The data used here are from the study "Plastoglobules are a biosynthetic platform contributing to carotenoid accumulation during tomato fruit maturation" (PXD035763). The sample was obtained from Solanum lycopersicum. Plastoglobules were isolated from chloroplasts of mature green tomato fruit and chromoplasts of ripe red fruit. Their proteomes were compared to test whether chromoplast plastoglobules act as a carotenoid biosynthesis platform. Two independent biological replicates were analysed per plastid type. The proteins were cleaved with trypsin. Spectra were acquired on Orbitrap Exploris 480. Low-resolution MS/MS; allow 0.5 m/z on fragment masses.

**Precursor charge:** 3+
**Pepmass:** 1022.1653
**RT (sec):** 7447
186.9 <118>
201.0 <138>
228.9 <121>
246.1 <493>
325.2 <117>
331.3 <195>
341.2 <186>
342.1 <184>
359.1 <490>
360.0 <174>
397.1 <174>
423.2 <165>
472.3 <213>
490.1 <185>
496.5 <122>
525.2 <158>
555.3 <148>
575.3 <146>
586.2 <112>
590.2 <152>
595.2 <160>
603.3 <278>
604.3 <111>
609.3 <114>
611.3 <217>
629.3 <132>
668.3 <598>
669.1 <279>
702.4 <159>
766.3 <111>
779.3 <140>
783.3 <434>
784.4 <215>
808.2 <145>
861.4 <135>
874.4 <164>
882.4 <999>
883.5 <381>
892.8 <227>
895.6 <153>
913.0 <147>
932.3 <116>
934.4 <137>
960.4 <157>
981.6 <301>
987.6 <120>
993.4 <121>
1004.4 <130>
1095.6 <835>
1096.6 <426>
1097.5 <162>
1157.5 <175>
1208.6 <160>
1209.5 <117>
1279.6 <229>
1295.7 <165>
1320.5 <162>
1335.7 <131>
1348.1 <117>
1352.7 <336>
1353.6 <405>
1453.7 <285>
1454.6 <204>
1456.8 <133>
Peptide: MNLMIVGDGMYATTITGSLNVVDGSTTFR
Estimated confidence: high, 99%
Other possibilities: none
Modifications: none; Formula: C131H214N34O44S3; Calculated monoisotopic mass: 3063.4715 Da; Precursor error: +0.8 ppm; Explained intensity: 66%; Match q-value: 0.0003; Neutral mass: 3063.474 Da
Fragment annotation: 246.1 -> b(2), 331.3 -> a(3), 341.2 -> b(3)-18, 359.1 -> b(3), 360.0 -> b(3) isotope, 423.2 -> y(3), 472.3 -> b(4)-18, 490.1 -> b(4), 575.3 -> a(5), 586.2 -> b(5)-17, 603.3 -> b(5), 604.3 -> b(5) isotope, 611.3 -> y(5), 668.3 -> y(6), 702.4 -> b(6), 766.3 -> y(7)-17, 783.3 -> y(7), 784.4 -> y(7) isotope, 874.4 -> b(8), 882.4 -> y(8), 883.5 -> y(8) isotope, 981.6 -> y(9), 1095.6 -> y(10), 1096.6 -> y(10) isotope, 1208.6 -> y(11), 1209.5 -> y(11) isotope, 1295.7 -> y(12), 1335.7 -> y(13)-17, 1352.7 -> y(13), 1353.6 -> y(26)^2, 1453.7 -> y(14), 1454.6 -> y(14) isotope